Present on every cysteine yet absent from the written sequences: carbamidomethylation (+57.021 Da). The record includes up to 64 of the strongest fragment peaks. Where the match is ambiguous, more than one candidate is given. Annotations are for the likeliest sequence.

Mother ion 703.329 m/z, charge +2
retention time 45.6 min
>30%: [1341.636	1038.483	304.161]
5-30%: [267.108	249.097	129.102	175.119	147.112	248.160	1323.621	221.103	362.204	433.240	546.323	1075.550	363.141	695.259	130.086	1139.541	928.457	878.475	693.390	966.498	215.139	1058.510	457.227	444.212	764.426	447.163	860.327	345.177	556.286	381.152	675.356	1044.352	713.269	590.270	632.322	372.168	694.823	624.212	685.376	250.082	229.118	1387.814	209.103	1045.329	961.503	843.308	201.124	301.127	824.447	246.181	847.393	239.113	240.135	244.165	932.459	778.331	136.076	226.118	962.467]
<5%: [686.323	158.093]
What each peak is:
y1	147.11
y2	248.16
y3	362.20
y4	433.24
y5	546.32
y6	693.39
y7	764.43
y8	878.48
y10	1139.54
b2	267.11
b3	381.15
b6	713.27
b7	860.33
y1-H2O	129.10
y1-NH3	130.09
y3-NH3	345.18
y9-CH4SO	961.50
y10-CH4SO	1075.55
b2-H2O	249.10
b3-H2O	363.14
b5-H2O	624.21
b6-H2O	695.26
b7-NH3	843.31
a2	239.11
parent-NH3 2+	694.82
internal-NM(+15.99)NA	447.16
Proposed sequence: EHNM(+15.99)NAFLANTK (almost certain)
Modified residues: oxidation on M4 | Chemical formula: C59H92N18O20S | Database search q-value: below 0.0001 | Observed mass: 1404.643 Da | Order not fixed by the main ion series: E1-H2

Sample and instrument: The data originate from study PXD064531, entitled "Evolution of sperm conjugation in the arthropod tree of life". Recorded for this sample: organism: Cuerna striata; material: spermatostyles (pooled from several males); extract: SDS-PAGE gel slice, in-gel tryptic digest; fraction: gel slice 2. The sample was digested using trypsin. MS instrument: Orbitrap Fusion Lumos.